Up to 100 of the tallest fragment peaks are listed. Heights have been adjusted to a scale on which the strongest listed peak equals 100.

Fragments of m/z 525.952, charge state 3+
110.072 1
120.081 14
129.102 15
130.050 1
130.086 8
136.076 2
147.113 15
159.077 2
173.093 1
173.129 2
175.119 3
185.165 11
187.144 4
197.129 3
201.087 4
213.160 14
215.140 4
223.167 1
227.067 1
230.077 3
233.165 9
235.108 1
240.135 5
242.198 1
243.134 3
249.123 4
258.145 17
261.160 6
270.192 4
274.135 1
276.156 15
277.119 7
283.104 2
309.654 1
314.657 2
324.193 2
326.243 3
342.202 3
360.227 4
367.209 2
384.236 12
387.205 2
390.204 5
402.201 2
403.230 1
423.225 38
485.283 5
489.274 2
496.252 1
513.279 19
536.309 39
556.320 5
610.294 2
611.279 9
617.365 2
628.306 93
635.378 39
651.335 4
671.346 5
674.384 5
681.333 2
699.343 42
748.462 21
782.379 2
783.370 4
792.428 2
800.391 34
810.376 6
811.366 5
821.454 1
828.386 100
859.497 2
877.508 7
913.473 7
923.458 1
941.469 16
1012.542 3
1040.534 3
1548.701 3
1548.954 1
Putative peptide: RLNEDAEIVLFEK
Chance of being right: 99%
Next best: none found
Mods: none
Elemental formula: C70H114N18O23
Calculated monoisotopic mass: 1574.8304 Da
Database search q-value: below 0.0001
Source protein: Pyridine nucleotide-disulfide oxidoreductase (FUT82_17000, A0A0B7GSM5)
Protein positions: 21-33
Neutral mass: 1574.834 Da
Ions assigned: y1 +K at 147.113; y2 +E at 276.156; y3 +F at 423.225; y4 +L at 536.309; y5 +V at 635.378; y6 +I at 748.462; y7 +E at 877.508; b2 +RL at 270.192; b3 +N at 384.236; b4 +E at 513.279; b5 +D at 628.306; b5^2+ at 314.657; b6 +A at 699.343; b7 +E at 828.386; b8 +I at 941.469; b9 +V at 1040.534; y1-H2O at 129.102; y1-NH3 at 130.086; y2-H2O at 258.145; y5-H2O at 617.365; y7-H2O at 859.497; b3-NH3 at 367.209; b4-NH3 at 496.252; b5-H2O at 610.294; b5-NH3 at 611.279; b6-H2O at 681.333; b7-H2O at 810.376; b7-NH3 at 811.366; b8-H2O at 923.458; a2 at 242.198; a4 at 485.283; a6 at 671.346; a7 at 800.391; a8 at 913.473; a9 at 1012.542; internal AE-CO at 173.093; internal IV-CO at 185.165; internal AE at 201.087; internal IV at 213.160; internal EI-CO at 215.140; internal LF-CO at 233.165; internal EI at 243.134; internal FE-CO at 249.123; internal LF at 261.160; internal FE at 277.119; internal EIV-H2O at 324.193; internal IVL at 326.243; internal EIV at 342.202; internal VLF at 360.227; internal LFE at 390.204; internal VLFE at 489.274; immonium F at 120.081

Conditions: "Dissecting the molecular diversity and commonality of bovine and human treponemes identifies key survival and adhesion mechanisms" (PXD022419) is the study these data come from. Experimental condition: organism: Treponema phagedenis; material: cell pellet. Protease: trypsin. Data were collected on Q Exactive.